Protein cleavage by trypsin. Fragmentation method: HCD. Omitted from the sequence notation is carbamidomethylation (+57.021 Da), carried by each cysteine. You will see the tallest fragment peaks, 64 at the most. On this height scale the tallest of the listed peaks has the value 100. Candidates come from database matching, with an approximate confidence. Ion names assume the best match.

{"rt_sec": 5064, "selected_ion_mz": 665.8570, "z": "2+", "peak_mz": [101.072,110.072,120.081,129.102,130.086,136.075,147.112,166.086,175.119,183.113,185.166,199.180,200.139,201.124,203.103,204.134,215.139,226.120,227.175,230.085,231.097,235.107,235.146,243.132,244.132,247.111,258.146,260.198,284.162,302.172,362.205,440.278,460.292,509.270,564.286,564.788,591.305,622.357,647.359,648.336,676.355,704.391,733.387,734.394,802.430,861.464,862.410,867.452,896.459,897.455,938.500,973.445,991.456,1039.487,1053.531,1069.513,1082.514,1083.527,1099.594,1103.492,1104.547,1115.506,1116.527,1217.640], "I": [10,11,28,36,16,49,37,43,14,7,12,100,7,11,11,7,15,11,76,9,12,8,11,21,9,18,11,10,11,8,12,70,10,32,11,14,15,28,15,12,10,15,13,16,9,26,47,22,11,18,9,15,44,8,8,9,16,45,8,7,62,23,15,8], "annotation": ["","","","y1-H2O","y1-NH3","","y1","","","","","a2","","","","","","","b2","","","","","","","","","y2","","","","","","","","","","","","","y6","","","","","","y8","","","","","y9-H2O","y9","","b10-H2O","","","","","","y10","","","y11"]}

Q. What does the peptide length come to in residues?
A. It contains 12 residues.

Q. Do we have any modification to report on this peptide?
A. No, none to report.

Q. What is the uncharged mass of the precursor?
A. The neutral mass is 1329.699 Da, from (m/z − 1.00728) × 2.

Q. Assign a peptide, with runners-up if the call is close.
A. {"ILIEGESDDVLK": 0.99}